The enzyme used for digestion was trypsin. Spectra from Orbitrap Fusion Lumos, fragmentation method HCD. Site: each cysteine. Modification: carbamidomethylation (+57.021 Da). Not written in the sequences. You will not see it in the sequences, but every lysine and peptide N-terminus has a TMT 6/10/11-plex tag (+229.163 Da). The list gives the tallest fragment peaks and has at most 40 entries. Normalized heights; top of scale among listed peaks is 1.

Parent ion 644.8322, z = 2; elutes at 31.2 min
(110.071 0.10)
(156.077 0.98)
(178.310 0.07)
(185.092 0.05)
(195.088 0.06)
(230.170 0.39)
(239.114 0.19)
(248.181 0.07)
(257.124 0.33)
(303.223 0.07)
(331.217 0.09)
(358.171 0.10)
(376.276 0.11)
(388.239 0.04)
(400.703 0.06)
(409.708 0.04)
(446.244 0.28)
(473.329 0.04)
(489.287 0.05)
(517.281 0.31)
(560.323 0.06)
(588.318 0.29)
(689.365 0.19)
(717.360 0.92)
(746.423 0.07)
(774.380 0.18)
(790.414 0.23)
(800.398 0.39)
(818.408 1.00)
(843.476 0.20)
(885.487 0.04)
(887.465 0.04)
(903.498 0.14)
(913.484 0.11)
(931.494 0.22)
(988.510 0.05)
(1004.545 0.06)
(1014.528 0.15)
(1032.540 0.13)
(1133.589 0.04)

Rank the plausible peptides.
TGEAETITTH, 99%

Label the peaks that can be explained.
156.077 is y1, 257.124 is y2, 358.171 is y3, 331.217 is b1, 388.239 is b2, 517.281 is b3, 588.318 is b4, 717.360 is b5, 818.408 is b6, 931.494 is b7, 1032.540 is b8, 1133.589 is b9, 239.114 is y2-H2O, 800.398 is b6-H2O, 913.484 is b7-H2O, 1014.528 is b8-H2O, 303.223 is a1, 489.287 is a3, 560.323 is a4, 689.365 is a5, 790.414 is a6, 903.498 is a7, 1004.545 is a8, 110.071 is immonium H, 230.170 is whole tag

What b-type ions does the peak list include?
b1, b2, b3, b4, b5, b6, b7, b8 and b9.

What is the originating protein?
ER lumen protein-retaining receptor 2 (Kdelr2, Q9CQM2), residues 141 to 150; the same sequence is also encoded elsewhere (other genes: 1).

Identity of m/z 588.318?
Ion: b4. m/z: 588.318. Corresponds to the first 4 residues (TGEA), charge 1+.